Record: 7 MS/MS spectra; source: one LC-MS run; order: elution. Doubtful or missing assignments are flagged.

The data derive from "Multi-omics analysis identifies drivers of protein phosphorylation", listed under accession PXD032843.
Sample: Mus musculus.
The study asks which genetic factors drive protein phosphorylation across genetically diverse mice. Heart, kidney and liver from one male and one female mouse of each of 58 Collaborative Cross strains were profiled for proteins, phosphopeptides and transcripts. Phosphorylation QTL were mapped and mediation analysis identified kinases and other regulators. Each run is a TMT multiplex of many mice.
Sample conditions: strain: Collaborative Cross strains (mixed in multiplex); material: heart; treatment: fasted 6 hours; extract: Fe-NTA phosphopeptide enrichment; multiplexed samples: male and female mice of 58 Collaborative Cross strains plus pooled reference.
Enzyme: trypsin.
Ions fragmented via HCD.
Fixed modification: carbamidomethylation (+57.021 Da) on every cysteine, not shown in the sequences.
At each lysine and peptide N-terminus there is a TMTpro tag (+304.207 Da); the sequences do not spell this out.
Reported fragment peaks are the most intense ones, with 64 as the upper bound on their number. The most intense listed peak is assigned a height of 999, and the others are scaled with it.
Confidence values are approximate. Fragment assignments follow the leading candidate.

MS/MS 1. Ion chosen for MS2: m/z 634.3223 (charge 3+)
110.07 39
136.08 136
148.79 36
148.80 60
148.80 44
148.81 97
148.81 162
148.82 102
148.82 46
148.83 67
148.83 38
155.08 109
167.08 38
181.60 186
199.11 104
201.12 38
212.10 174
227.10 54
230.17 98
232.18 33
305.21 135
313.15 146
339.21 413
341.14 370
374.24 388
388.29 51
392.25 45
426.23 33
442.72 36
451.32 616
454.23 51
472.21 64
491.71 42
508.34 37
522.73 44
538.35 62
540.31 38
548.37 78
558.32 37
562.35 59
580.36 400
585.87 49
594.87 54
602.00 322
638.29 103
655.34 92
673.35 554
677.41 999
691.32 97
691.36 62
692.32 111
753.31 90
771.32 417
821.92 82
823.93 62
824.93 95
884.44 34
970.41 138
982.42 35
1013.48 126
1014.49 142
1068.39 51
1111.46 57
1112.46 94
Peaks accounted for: [(451.32, "y1"), (580.36, "y2"), (677.41, "y3"), (339.21, "y3^2"), (472.21, "b1"), (771.32, "b4"), (982.42, "b7"), (1111.46, "b8"), (562.35, "y2-H2O"), (558.32, "b3-H3PO4"), (638.29, "b3-H2O"), (673.35, "b4-H3PO4"), (753.31, "b4-H2O"), (884.44, "b7-H3PO4"), (1013.48, "b8-H3PO4"), (155.08, "internal-PG"), (199.11, "internal-PE-CO"), (212.10, "internal-PGG"), (227.10, "internal-PE"), (341.14, "internal-PGGE"), (454.23, "internal-PGGEL"), (305.21, "whole tag"), (1014.49, "b8-H3PO4 M+1")]
Likeliest peptide: S[Phospho]PSDPGGELPEK
Chance of being right: 98%
Lower-ranked matches: none
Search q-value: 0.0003; From protein: Calmodulin-regulated spectrin-associated protein 1 (Camsap1, A2AHC3); Location: 1133-1144; Residues whose order the peaks leave open: P2-D4, P5-G7

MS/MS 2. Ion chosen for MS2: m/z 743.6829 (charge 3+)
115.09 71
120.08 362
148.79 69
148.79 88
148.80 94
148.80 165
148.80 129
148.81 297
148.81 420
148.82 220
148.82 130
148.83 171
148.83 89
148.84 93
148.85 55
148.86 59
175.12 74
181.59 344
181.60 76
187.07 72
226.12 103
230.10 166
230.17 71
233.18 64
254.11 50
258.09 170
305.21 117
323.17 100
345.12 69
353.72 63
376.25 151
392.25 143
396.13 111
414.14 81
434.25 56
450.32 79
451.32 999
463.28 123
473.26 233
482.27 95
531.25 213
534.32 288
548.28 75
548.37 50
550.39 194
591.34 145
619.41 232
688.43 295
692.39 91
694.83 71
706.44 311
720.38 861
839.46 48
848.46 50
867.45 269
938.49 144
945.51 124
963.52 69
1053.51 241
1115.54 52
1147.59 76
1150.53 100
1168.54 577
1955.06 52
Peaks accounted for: [(451.32, "y1"), (550.39, "y2"), (531.25, "y6^2"), (392.25, "b1"), (463.28, "b2"), (534.32, "b3"), (591.34, "b4"), (720.38, "b5"), (867.45, "b6"), (938.49, "b7"), (1053.51, "b8"), (1168.54, "b9"), (619.41, "y3-H3PO4"), (706.44, "y4-H3PO4"), (353.72, "y4-H3PO4^2"), (963.52, "y6-H3PO4"), (482.27, "y6-H3PO4^2"), (1150.53, "b9-H2O"), (692.39, "a5"), (839.46, "a6"), (187.07, "internal-GE"), (230.10, "internal-PC-CO"), (258.09, "internal-PC"), (345.12, "internal-PCS"), (120.08, "immonium F"), (305.21, "whole tag")]
Likeliest peptide: SAAGEFADDPCSS[Phospho]VK
Chance of being right: 95%
Lower-ranked matches: SAAGEFADDPCS[Phospho]SVK 5%
From protein: Catenin alpha-1 (Ctnna1, P26231); Location: 106-120; Residues whose order the peaks leave open: P10-S13

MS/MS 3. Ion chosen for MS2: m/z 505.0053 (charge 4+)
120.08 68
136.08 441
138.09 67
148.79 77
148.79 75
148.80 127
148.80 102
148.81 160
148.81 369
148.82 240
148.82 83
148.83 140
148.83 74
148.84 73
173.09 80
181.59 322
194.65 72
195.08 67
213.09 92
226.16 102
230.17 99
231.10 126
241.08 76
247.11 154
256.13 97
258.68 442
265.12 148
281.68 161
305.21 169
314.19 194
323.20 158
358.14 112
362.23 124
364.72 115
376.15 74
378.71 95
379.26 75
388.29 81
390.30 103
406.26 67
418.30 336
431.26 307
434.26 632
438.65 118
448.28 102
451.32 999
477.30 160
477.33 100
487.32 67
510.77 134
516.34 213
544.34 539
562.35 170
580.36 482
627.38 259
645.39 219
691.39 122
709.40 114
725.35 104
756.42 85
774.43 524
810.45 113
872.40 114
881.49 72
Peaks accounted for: [(451.32, "y1"), (226.16, "y1^2"), (580.36, "y2"), (709.40, "y3"), (810.45, "y4"), (881.49, "y5"), (362.23, "b1"), (872.40, "b5"), (562.35, "y2-H2O"), (281.68, "y2-H2O^2"), (691.39, "y3-H2O"), (431.26, "b2-H3PO4"), (544.34, "b3-H3PO4"), (645.39, "b4-H3PO4"), (725.35, "b4-H2O"), (774.43, "b5-H3PO4"), (173.09, "internal-TA"), (213.09, "internal-TE-H2O"), (231.10, "internal-TE"), (247.11, "internal-YT-H2O"), (265.12, "internal-YT"), (136.08, "immonium Y"), (305.21, "whole tag")]
Likeliest peptide: GS[Phospho]ITEYTATEEK
Chance of being right: 99%
Lower-ranked matches: none
From protein: BCL2/adenovirus E1B 19 kDa protein-interacting protein 2 (Bnip2, O54940); Location: 113-124; Residues whose order the peaks leave open: S2-E5, Y6-T7

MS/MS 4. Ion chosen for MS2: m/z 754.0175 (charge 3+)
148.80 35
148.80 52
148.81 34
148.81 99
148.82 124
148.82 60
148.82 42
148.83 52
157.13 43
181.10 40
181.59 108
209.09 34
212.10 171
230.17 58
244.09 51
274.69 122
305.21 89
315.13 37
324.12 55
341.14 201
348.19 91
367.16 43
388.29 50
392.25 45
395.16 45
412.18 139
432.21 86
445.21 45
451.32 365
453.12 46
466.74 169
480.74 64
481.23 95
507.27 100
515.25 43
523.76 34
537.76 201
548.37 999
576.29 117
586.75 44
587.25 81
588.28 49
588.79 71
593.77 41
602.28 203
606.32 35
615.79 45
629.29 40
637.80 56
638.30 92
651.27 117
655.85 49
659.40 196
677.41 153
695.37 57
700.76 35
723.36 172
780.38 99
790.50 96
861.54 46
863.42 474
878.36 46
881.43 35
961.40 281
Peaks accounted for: [(451.32, "y1"), (548.37, "y2"), (274.69, "y2^2"), (677.41, "y3"), (790.50, "y4"), (861.54, "y5"), (392.25, "b1"), (507.27, "b2"), (878.36, "b5"), (659.40, "y3-H2O"), (576.29, "b3-H3PO4"), (723.36, "b4-H3PO4"), (780.38, "b5-H3PO4"), (961.40, "b6-H3PO4"), (212.10, "internal-PN"), (244.09, "internal-NE"), (315.13, "internal-NEA"), (341.14, "internal-PNE"), (412.18, "internal-PNEA"), (305.21, "whole tag")]
Likeliest peptide: SDS[Phospho]FGT[Phospho]PNEAIEPK
Chance of being right: 99%
Lower-ranked matches: none
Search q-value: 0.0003; Residues whose order the peaks leave open: S3-G5, T6-E9

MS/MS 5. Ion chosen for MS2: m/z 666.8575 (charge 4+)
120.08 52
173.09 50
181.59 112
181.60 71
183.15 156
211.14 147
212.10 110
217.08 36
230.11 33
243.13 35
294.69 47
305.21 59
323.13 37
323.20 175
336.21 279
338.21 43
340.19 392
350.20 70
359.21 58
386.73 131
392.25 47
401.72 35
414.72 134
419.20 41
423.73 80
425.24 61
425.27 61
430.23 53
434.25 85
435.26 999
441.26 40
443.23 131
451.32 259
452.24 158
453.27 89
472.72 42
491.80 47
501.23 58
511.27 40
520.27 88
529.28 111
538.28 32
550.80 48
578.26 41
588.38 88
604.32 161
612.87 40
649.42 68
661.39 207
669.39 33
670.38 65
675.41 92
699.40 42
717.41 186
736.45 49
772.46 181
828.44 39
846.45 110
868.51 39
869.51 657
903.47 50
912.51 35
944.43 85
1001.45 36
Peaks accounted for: [(451.32, "y1"), (588.38, "y2"), (294.69, "y2^2"), (675.41, "y3"), (338.21, "y3^2"), (772.46, "y4"), (386.73, "y4^2"), (869.51, "y5"), (435.26, "y5^2"), (491.80, "y6^2"), (612.87, "y8^2"), (661.39, "y9^2"), (441.26, "y9^3"), (434.25, "b1"), (944.43, "b5"), (1001.45, "b6"), (604.32, "b3-H3PO4"), (717.41, "b4-H3PO4"), (846.45, "b5-H3PO4"), (903.47, "b6-H3PO4"), (173.09, "internal-AT"), (183.15, "internal-PL-CO"), (211.14, "internal-PL"), (212.10, "internal-GAT-H2O"), (230.11, "internal-GAT"), (243.13, "internal-LE"), (340.19, "internal-PLE"), (419.20, "internal-PPSH"), (453.27, "internal-PLEI"), (305.21, "whole tag")]
Likeliest peptide: ETS[Phospho]LEGATAVPLEIPPSHK
Chance of being right: 65%
Lower-ranked matches: ET[Phospho]SLEGATAVPLEIPPSHK 35%
From protein: Nascent polypeptide-associated complex subunit alpha, muscle-specific form (Naca, P70670); Location: 1444-1462

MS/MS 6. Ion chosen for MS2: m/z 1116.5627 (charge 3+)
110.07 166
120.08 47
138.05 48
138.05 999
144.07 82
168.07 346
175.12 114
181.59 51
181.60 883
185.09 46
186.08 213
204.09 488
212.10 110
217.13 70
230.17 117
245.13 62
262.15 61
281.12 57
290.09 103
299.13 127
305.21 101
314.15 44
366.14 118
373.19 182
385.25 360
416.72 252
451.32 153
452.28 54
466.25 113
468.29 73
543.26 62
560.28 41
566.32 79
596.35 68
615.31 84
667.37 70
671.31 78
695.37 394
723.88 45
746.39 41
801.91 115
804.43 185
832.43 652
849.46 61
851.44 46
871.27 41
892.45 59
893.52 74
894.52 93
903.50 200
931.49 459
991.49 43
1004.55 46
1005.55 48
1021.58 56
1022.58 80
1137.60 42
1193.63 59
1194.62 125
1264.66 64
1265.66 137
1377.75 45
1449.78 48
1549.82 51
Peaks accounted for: [(175.12, "y1"), (385.25, "y3"), (991.49, "y8"), (560.28, "y9^2"), (452.28, "b1"), (566.32, "b3"), (695.37, "b4"), (832.43, "b5"), (416.72, "b5^2"), (931.49, "b6"), (466.25, "b6^2"), (615.31, "b9^2"), (468.29, "y4-H3PO4"), (596.35, "y5-H3PO4"), (893.52, "y8-H3PO4"), (1021.58, "y9-H3PO4"), (1193.63, "y11-H3PO4"), (1264.66, "y12-H3PO4"), (1377.75, "y13-H3PO4"), (1549.82, "y15-H3PO4"), (892.45, "b14-H2O^2"), (667.37, "a4"), (804.43, "a5"), (903.50, "a6"), (281.12, "internal-PNS-H2O"), (299.13, "internal-PNS"), (373.19, "internal-PFQ"), (543.26, "internal-PNSPF"), (671.31, "internal-PNSPFQ"), (110.07, "immonium H"), (120.08, "immonium F"), (305.21, "whole tag")]
Likeliest peptide: FGGEHVPNSPFQVTALAGDQPTVQT[Phospho]PLR
Chance of being right: 99%
Lower-ranked matches: none
From protein: Filamin-A (Flna, Q8BTM8); Location: 1726-1753; Residues whose order the peaks leave open: P7-S9, P10-D19, P21-T25, P26-L27

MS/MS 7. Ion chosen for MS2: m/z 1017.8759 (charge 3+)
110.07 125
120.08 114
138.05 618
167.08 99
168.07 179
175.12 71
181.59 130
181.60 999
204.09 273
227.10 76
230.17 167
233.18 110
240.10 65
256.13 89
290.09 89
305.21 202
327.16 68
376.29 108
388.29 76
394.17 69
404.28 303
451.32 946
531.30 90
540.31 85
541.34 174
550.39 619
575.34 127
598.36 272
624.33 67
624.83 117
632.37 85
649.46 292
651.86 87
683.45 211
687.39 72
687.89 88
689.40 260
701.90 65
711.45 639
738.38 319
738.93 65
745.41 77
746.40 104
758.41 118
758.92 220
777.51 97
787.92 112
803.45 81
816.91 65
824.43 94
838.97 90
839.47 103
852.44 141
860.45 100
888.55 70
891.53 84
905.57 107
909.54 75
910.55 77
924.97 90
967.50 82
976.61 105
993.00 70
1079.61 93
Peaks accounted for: [(451.32, "y1"), (550.39, "y2"), (649.46, "y3"), (777.51, "y4"), (905.57, "y5"), (976.61, "y6"), (404.28, "b1"), (541.34, "b2"), (598.36, "b3"), (711.45, "b4"), (909.54, "b6"), (888.55, "y5-NH3"), (891.53, "b6-H2O"), (1079.61, "b8-H3PO4"), (540.31, "b8-H3PO4^2"), (376.29, "a1"), (683.45, "a4"), (110.07, "immonium H"), (305.21, "whole tag"), (910.55, "b6 M+1")]
Likeliest peptide: VHGLPTTS[Phospho]PSGVNMAELAQQVVK
Chance of being right: 80%
Lower-ranked matches: VHGLPTT[Phospho]SPSGVNMAELAQQVVK 15%
From protein: Transcription factor EB (Tfeb, Q9R210); Location: 324-346